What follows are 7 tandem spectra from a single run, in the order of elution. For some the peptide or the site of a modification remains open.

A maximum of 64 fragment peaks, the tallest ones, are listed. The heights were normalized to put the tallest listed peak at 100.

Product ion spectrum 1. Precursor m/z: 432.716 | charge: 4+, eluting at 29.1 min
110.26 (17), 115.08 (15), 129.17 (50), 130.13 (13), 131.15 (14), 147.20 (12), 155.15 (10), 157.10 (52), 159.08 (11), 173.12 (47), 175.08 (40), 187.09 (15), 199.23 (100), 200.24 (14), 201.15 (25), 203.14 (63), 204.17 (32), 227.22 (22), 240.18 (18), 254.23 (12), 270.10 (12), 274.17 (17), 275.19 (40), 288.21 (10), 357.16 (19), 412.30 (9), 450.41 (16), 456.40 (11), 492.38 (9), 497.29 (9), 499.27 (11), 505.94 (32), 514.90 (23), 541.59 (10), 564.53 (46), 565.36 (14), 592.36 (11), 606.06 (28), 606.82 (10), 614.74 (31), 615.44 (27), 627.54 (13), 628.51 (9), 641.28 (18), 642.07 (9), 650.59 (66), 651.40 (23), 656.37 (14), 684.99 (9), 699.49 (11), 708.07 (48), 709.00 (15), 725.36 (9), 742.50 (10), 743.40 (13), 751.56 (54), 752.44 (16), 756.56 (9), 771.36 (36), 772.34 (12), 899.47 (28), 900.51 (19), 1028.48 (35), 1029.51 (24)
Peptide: LLSDATVEKDES(fo)HAGK
Certainty: possible
Also possible: LLSDATVEK(fo)DESHAGK, unlikely
Assignments (top candidate): 199.23 a2+; 650.59 y12++; 751.56 y14++; 129.17 y1-H2O+; 708.07 y13++; 564.53 y10++; 275.19 y3+; 771.36 y7+; 1028.48 y9+; 204.17 y2+; 614.74 y11++; 899.47 y8+; 1029.51 y9+ isotope; 514.90 y9++; 227.22 b2+; 900.51 y8+ isotope; 450.41 y8++; 187.09 y2-NH3+; 656.37 y6+; 147.20 y1+; 772.34 y7+ isotope; 592.36 b11-H2O++; 742.50 y14-H2O++; 412.30 y4+

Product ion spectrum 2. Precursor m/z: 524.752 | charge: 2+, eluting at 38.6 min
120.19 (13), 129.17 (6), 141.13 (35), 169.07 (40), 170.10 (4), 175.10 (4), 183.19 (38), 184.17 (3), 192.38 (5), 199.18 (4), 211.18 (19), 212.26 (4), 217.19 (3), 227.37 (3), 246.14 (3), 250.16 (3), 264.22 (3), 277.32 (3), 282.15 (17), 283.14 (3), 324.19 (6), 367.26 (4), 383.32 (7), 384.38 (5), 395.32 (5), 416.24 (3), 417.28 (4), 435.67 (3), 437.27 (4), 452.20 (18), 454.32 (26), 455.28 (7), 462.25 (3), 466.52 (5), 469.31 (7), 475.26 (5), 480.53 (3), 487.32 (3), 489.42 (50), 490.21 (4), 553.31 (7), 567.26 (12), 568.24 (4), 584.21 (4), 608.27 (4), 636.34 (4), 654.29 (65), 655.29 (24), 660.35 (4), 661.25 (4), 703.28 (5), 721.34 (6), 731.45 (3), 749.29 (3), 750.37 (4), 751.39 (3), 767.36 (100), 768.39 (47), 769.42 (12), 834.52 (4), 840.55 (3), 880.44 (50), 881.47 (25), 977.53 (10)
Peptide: APILSDSS[+27.9949]CK
Certainty: unlikely
Also possible: APILSDS[+27.9949]SCK, unlikely
Assignments (top candidate): 767.36 y7+; 654.29 y6+; 880.44 y8+; 489.42 y9++; 768.39 y7+ isotope; 169.07 b2+; 141.13 a2+; 454.32 a5+; 881.47 y8+ isotope; 655.29 y6+ isotope; 452.20 y4+; 282.15 b3+; 567.26 y5+; 977.53 y9+; 129.17 y1-H2O+; 395.32 b4+; 636.34 y6-H2O+; 367.26 a4+; 750.37 y7-NH3+; 568.24 y5+ isotope; 264.22 b3-H2O+; 250.16 y2+; 749.29 y7-H2O+

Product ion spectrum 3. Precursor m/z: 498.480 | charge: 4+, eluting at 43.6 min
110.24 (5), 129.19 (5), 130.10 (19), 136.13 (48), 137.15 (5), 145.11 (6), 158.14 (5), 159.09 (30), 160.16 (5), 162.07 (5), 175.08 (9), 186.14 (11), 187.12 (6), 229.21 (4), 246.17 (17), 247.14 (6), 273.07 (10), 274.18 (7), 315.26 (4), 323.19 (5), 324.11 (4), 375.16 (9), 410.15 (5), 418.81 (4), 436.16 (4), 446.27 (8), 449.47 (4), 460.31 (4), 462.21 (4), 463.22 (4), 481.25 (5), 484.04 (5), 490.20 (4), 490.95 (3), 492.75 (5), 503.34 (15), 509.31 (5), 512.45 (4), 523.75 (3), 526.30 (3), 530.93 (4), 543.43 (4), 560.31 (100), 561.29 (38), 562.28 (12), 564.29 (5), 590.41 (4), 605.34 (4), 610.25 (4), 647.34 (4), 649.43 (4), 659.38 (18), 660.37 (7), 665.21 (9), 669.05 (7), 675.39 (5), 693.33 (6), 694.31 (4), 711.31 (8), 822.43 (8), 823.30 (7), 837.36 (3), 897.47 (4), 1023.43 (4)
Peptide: NAHSAT(fo)TWSGQYVGGAEAR
Certainty: possible
Also possible: NAHSATT(fo)WSGQYVGGAEAR, unlikely; NAHS(fo)ATTWSGQYVGGAEAR, unlikely
Assignments (top candidate): 560.31 y6+; 136.13 immonium Y; 561.29 y6+ isotope; 159.09 immonium W; 659.38 y7+; 246.17 y2+; 503.34 y5+; 186.14 b2+; 175.08 y1+; 375.16 y3+; 822.43 y8+; 446.27 y4+; 711.31 b7+; 660.37 y7+ isotope; 693.33 b7-H2O+; 323.19 b3+; 162.07 b3++; 481.25 b5+; 110.24 immonium H; 492.75 b9++; 410.15 b4+; 463.22 b5-H2O+; 610.25 b6+; 897.47 b8+; 1023.43 b10-H2O+

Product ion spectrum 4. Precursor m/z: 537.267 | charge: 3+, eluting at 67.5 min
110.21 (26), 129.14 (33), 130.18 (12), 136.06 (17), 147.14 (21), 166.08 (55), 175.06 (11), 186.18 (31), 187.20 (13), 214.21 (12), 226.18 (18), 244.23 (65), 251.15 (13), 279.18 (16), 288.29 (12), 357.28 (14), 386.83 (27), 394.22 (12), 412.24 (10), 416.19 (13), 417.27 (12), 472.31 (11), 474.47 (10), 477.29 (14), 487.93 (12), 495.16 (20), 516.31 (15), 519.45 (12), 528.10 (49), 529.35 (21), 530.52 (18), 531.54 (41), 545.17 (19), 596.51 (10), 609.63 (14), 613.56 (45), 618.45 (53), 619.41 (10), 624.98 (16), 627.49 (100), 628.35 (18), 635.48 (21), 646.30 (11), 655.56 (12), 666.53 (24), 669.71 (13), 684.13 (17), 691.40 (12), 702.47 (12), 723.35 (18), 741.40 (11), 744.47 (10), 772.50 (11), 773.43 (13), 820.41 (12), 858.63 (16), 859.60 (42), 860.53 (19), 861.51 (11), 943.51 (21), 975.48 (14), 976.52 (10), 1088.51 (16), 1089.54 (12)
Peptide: (fo)-HLDTLTEHYDIPK
Certainty: probable
Assignments: 627.49 b10++; 244.23 y2+; 166.08 b1+; 618.45 b10-H2O++; 531.54 parent-H2O+++; 129.14 y1-H2O+; 386.83 y6++; 110.21 immonium H; 666.53 y11++; 147.14 y1+; 635.48 y5+; 495.16 b4+; 226.18 y2-H2O+; 723.35 y12++ or b12-H2O++; 684.13 b11++; 136.06 immonium Y; 279.18 b2+; 357.28 y3+; 975.48 b8+; 251.15 a2+; 820.41 b7-H2O+; 691.40 b6-H2O+; 394.22 b3+; 772.50 y6+; 472.31 y4+; 976.52 b8+ isotope

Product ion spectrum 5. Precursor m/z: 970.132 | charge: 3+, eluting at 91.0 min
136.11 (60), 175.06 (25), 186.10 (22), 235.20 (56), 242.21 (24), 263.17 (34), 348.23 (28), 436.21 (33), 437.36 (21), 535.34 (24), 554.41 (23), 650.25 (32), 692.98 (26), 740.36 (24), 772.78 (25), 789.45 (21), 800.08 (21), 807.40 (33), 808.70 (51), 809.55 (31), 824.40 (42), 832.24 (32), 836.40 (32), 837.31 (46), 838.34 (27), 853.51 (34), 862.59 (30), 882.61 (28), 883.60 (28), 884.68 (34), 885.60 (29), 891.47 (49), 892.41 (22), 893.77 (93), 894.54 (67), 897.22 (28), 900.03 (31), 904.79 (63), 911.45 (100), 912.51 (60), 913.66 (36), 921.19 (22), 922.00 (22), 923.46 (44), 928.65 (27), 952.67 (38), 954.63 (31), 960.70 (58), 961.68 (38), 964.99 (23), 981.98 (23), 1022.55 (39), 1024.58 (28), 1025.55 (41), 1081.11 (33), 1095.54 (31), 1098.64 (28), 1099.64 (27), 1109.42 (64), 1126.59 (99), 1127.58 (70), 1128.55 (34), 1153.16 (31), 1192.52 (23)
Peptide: no confident match

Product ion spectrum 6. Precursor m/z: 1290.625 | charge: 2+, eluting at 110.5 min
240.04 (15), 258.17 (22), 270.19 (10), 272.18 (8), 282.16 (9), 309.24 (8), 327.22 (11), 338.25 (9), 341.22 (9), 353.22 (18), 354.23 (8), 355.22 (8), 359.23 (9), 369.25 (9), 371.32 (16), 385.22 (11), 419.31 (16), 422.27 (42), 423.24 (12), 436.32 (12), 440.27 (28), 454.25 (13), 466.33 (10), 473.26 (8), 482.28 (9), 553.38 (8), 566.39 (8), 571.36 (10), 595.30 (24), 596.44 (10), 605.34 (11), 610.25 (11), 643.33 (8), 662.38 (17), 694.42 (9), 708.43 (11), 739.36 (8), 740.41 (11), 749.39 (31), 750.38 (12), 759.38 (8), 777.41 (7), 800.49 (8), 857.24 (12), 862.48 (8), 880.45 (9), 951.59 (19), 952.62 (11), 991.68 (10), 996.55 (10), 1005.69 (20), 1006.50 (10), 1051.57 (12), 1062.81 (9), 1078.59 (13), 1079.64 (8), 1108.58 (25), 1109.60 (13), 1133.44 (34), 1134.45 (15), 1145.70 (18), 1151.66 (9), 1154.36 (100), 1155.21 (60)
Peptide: VASISLPTSCAS[+27.9949]AGTQCLISGWGNTK
Certainty: unlikely
Also possible: VASISLPTS[+27.9949]CASAGTQCLISGWGNTK, unlikely; VASISLPT[+27.9949]SCASAGTQCLISGWGNTK, unlikely
Assignments (top candidate): 749.39 y7+; 440.27 b5-H2O+; 258.17 b3+; 1005.69 y20++; 353.22 b4-H2O+; 1145.70 b12+; 662.38 y6+; 371.32 b4+; 419.31 y4+; 1078.59 y10+; 750.38 y7+ isotope; 605.34 y5+; 571.36 b6+; 553.38 b6-H2O+; 1079.64 y10+ isotope; 862.48 y8+

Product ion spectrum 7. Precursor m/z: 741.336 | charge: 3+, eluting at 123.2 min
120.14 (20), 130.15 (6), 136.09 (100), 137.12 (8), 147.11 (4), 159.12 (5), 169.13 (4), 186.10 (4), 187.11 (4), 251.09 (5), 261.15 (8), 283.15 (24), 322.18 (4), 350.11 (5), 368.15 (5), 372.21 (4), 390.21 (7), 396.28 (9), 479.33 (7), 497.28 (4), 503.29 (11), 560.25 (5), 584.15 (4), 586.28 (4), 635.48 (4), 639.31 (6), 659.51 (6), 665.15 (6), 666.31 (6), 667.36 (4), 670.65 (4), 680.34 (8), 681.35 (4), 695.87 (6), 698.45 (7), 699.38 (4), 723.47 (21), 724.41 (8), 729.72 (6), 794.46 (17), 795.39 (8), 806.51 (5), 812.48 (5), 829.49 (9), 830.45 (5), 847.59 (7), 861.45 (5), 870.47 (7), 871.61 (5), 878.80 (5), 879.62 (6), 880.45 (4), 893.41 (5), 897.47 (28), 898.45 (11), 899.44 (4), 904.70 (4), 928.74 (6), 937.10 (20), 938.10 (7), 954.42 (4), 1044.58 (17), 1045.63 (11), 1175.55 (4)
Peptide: [+27.9949]-SAYPGQITSNMFCAGYLEGGK
Certainty: unlikely
Also possible: SAYPGQITS[+27.9949]NMFCAGYLEGGK, unlikely; S[+27.9949]AYPGQITSNMFCAGYLEGGK, unlikely; SAYPGQIT[+27.9949]SNMFCAGYLEGGK, unlikely
Assignments (top candidate): 136.09 immonium Y; 897.47 y9+; 723.47 y7+; 120.14 immonium F; 937.10 y18++; 1044.58 y10+; 794.46 y8+; 898.45 y9+ isotope; 1045.63 y10+ isotope; 503.29 y5+; 829.49 b8-NH3+; 261.15 y3+; 795.39 y8+ isotope; 724.41 y7+ isotope; 390.21 y4+; 666.31 y6+; 130.15 y1-NH3+; 350.11 b3+; 830.45 b8-NH3+ isotope; 159.12 a2+; 1175.55 y11+; 169.13 b2-H2O+; 322.18 a3+; 147.11 y1+; 372.21 y4-H2O+

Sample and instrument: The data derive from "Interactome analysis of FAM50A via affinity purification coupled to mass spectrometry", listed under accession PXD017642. Organism of origin: Homo sapiens. Sample conditions: strain: HEK-293T/17; material: cells, whole-cell extract; extract: streptavidin affinity purification, on-bead tryptic digest. For digestion, trypsin was used. For these measurements the instrument was Orbitrap Fusion and fragmentation was done by HCD. MS2 resolution: low (0.5 m/z tolerance).